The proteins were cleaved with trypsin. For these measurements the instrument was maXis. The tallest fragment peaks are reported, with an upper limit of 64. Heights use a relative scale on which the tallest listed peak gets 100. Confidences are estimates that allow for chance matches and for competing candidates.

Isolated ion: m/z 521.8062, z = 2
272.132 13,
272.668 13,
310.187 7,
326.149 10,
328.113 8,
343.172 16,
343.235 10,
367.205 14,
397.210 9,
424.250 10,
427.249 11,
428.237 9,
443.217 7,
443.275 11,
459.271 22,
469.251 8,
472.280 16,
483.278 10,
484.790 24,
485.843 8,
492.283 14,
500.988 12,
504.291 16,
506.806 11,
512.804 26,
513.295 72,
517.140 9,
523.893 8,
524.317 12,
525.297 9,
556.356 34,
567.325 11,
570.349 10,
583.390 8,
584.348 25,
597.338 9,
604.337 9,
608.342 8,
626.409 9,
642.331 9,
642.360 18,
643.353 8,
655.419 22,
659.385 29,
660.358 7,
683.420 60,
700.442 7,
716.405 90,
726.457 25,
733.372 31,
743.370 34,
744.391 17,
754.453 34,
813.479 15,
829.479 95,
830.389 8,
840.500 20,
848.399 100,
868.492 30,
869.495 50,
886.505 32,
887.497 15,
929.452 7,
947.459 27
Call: GRIGSIVANR - very strong
Modified residues: none | Formula: C43H79N17O13 | Calculated monoisotopic mass: 1041.6043 Da | Precursor mass error: -6.2 ppm | Neutral mass: 1041.598 Da | Residues whose order the peaks leave open: G1-R2, S5-I6
Ion assignments: y2-NH3 (272.132) | b3-NH3 (310.187) | y3-NH3 (343.172) | b4-NH3 (367.205) | y4 (459.271) | y9-NH3(2+) (484.790) | prec-H2O(2+) (512.804) | prec-NH3(2+) (513.295) | a6 (556.356) | b6-NH3 (567.325) | b6 (584.348) | y6-NH3 (642.360) | a7 (655.419) | y6 (659.385) | b7 (683.420) | y7 (716.405) | a8 (726.457) | b8 (754.453) | y8 (829.479) | a9 (840.500) | b9 (868.492)